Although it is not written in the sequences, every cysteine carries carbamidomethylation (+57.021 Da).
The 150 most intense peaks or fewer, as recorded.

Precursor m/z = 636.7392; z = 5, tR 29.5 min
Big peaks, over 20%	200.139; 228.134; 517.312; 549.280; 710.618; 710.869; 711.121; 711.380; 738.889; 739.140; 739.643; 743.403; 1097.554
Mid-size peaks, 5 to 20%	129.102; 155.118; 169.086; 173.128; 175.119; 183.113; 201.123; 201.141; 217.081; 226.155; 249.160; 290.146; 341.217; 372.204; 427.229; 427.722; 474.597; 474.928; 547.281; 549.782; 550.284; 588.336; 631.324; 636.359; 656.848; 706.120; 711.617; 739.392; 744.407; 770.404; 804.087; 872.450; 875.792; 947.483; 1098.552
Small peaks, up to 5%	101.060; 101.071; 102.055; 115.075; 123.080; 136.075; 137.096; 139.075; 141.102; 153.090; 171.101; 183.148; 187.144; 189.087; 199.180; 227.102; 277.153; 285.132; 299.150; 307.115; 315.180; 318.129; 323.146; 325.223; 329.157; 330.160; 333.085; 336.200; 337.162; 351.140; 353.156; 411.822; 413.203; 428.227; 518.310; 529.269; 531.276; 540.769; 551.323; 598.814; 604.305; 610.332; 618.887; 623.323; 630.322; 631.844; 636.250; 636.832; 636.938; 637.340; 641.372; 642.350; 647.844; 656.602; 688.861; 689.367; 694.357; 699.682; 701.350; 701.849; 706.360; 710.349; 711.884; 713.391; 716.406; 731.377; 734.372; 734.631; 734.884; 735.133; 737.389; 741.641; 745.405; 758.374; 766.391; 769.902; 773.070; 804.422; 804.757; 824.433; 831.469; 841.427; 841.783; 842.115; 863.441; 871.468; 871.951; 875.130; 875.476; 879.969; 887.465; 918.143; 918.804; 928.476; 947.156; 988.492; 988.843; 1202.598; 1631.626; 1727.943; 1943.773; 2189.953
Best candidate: NLLSETIFKRDQSPEPKVPEQPVKEDR (confidence 0.99)
Modifications: none
Molecular formula: C139H227N39O46
Precursor mass error: -0.8 ppm
Matched intensity: 48%
Bonds covered: 14 of 26
Ions assigned: [(101.071, "imm Q"), (102.055, "imm E"), (173.128, "int. LS-CO"), (175.119, "y1+"), (183.113, "int. LS-H2O"), (189.087, "int. SE-CO"), (200.139, "a2+"), (201.123, "int. LS"), (201.141, "a2+ isotope"), (217.081, "int. SE"), (226.155, "int. PK"), (227.102, "int. PE"), (228.134, "b2+"), (290.146, "y2+"), (318.129, "int. SET"), (325.223, "int. PKV"), (341.217, "b3+"), (372.204, "y6++"), (427.229, "y7-H2O++"), (427.722, "y7-NH3++"), (428.227, "y7-NH3++ isotope"), (474.597, "y12+++"), (474.928, "y12+++ isotope"), (529.269, "y4-H2O+"), (540.769, "y9-NH3++"), (547.281, "y4+"), (549.280, "y9++"), (549.782, "y9++ isotope"), (550.284, "y9++ 2nd isotope"), (598.814, "y10++"), (711.380, "y12++"), (711.884, "y12++ isotope"), (743.403, "y6+"), (744.407, "y6+ isotope"), (745.405, "y6+ 2nd isotope"), (770.404, "b20+++"), (824.433, "y14++"), (871.468, "y7+"), (875.130, "y22+++"), (918.143, "y23+++"), (928.476, "b16++"), (947.156, "y24+++"), (947.483, "y24+++ isotope"), (1097.554, "y9+"), (1098.552, "y9+ isotope")]

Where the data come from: Material from Homo sapiens was analysed. Conditions of this sample: material: ejaculated spermatozoa. Proteins were proteolysed with trypsin. Fragmentation was done with HCD.